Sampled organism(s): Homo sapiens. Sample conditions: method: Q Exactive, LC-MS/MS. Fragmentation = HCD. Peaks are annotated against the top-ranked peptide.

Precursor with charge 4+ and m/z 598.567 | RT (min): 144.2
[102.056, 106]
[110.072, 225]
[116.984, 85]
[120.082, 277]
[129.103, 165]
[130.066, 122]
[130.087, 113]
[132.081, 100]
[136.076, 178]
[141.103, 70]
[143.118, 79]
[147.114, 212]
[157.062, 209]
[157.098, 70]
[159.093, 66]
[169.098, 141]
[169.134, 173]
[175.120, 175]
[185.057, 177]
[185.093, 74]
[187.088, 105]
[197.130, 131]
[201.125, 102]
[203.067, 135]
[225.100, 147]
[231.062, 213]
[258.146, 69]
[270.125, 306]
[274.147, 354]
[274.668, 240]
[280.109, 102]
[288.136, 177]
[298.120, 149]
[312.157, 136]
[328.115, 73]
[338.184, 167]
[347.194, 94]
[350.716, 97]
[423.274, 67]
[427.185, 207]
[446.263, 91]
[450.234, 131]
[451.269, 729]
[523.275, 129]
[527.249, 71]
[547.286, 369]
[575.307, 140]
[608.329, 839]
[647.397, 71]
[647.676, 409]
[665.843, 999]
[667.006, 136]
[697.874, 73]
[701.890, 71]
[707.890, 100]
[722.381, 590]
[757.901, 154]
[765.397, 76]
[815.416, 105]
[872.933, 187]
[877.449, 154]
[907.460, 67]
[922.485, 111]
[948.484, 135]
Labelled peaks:
m/z 175.120: y1
m/z 350.716: y5^2
m/z 523.275: y8^2
m/z 608.329: y10^2
m/z 665.843: y11^2
m/z 722.381: y12^2
m/z 757.901: y13^2
m/z 815.416: y14^2
m/z 872.933: y15^2
m/z 225.100: b2
m/z 338.184: b3
m/z 451.269: b4
m/z 274.668: b5^2
m/z 647.397: b6
m/z 877.449: b8
m/z 948.484: b9
m/z 423.274: a4
m/z 169.134: internal PV-CO
m/z 197.130: internal PV
m/z 201.125: internal SL
m/z 203.067: internal DD-CO
m/z 231.062: internal DD
m/z 258.146: internal GLS
m/z 312.157: internal PVD
m/z 427.185: internal PVDD
m/z 102.056: imm(E)
m/z 110.072: imm(H)
Rank 1: HSLLPVDDAIN(deam)GLSEEQRQLR
Certainty: 99%
Other possibilities: none found
Modifications: deamidation on N11
Matched intensity: 55%
Protein match: Isovaleryl-CoA dehydrogenase, mitochondrial (IVD, P26440)
Residues: 33-53
Precursor neutral mass: 2390.239 Da
Order taken from the database: H1-S2, G12-L13, S14-E16, Q17-L20